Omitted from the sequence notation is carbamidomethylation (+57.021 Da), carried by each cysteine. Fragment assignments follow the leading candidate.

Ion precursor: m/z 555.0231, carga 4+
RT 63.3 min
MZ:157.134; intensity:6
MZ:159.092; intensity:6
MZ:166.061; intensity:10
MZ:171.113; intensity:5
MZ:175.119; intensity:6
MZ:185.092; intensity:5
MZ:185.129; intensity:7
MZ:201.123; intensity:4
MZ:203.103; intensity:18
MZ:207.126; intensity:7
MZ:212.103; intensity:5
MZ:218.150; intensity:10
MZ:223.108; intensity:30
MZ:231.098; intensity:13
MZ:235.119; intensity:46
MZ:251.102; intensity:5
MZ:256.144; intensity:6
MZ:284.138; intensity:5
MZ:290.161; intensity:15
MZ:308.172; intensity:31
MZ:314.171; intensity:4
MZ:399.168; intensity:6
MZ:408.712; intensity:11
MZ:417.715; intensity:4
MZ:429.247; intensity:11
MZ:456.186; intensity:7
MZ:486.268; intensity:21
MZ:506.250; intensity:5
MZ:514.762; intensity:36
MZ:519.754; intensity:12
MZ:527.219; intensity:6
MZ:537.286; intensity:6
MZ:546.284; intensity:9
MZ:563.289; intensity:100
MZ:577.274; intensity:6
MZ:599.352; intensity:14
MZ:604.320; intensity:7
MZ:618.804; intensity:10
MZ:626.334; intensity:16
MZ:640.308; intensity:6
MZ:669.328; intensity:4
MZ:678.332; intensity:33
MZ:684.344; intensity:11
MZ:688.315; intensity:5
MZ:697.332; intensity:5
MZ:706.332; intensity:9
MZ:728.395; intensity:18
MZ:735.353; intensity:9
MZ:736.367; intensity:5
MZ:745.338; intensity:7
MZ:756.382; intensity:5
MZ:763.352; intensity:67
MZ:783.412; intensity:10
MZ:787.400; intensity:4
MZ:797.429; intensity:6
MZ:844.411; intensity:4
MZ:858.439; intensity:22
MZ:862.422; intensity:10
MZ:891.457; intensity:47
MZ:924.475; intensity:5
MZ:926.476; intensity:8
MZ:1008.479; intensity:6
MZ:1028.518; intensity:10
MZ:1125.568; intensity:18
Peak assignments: [(218.150, "y2 +AK"), (429.247, "y4 +PN"), (486.268, "y5 +G"), (599.352, "y6 +L"), (728.395, "y7 +E"), (891.457, "y8 +Y"), (1028.518, "y9 +H"), (514.762, "y9 2+"), (1125.568, "y10 +P"), (563.289, "y10 2+"), (678.332, "y12 2+ +TE"), (756.382, "y14 2+ +GV"), (171.113, "b2 +GL"), (308.172, "b3 +H"), (706.332, "b6 +PWD"), (763.352, "b7 +G"), (862.422, "b8 +V"), (201.123, "y2-NH3"), (506.250, "y9-NH3 2+"), (618.804, "y11-H2O 2+"), (669.328, "y12-H2O 2+"), (290.161, "b3-H2O"), (688.315, "b6-H2O"), (844.411, "b8-H2O"), (735.353, "a7"), (203.103, "internal TE-CO"), (207.126, "internal HP-CO"), (212.103, "internal PN"), (231.098, "internal TE"), (235.119, "internal HP"), (256.144, "internal PW-CO"), (284.138, "internal PW"), (399.168, "internal PWD"), (456.186, "internal PWDG"), (640.308, "internal PHYEL"), (697.332, "internal PHYELG"), (159.092, "immonium W")]
Sequence: GLHPWDGVTEPHYELGPNAK
P(correct): 0.99
Precursor mass error: -0.8 ppm; Intensity explained: 73%; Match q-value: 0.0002; Order not fixed by the main ion series: G1-L2, P4-D6, T9-E10, P17-N18, A19-K20
Further peaks fit a co-eluting peptide: LAEIFAYQR (2+), giving y1 175.119, b2 185.129, b3 314.171, y5 684.344, y6 797.429, y7 926.476

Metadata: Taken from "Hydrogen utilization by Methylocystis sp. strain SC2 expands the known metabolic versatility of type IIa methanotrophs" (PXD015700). Sample species: Methylocystis hydrogenophila. Conditions of this sample: strain: SC2; material: cells. Protein digestion was performed with trypsin. The peptides were measured on Q Exactive.